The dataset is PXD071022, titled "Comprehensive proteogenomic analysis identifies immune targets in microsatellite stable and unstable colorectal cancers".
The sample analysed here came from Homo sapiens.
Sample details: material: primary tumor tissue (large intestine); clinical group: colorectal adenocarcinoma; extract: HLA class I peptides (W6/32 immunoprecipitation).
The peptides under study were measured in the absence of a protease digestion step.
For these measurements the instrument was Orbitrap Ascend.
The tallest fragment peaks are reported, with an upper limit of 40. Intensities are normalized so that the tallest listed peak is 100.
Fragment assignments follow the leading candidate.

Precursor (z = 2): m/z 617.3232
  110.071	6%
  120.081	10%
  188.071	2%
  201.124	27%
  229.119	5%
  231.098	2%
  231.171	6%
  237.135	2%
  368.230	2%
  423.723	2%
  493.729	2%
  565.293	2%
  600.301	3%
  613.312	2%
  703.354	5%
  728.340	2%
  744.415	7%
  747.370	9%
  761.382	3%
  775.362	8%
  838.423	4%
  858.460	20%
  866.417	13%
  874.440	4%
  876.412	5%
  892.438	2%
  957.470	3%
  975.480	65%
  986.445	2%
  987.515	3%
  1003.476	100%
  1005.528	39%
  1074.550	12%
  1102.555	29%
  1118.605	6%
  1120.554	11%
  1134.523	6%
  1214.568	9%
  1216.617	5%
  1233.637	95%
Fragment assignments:
| m/z | ion |
|---|---|
| 231.171 | y2 +VI |
| 368.230 | y3 +H |
| 744.415 | y6 +GRY |
| 858.460 | y7 +N |
| 1005.528 | y8 +F |
| 1118.605 | y9 +L |
| 229.119 | b2 +DL |
| 703.354 | b6 |
| 866.417 | b7 +Y |
| 1003.476 | b8 +H |
| 1102.555 | b9 +V |
| 986.445 | b8-NH3 |
| 493.729 | b8-NH3++ |
| 201.124 | a2 |
| 838.423 | a7 |
| 975.480 | a8 |
| 1074.550 | a9 |
| 1233.637 | precursor |
| 237.135 | internal-HV |
| 110.071 | Imm-H |
| 120.081 | Imm-F |
First choice: DLFNGRYHVI (high)
Mods: none; Molecular formula: C57H84N16O15; Calculated monoisotopic mass: 1232.6302 Da; Mass error: +1.3 ppm; Matched intensity: 85%; Observed mass: 1232.632 Da; Order not fixed by the main ion series: G5-R6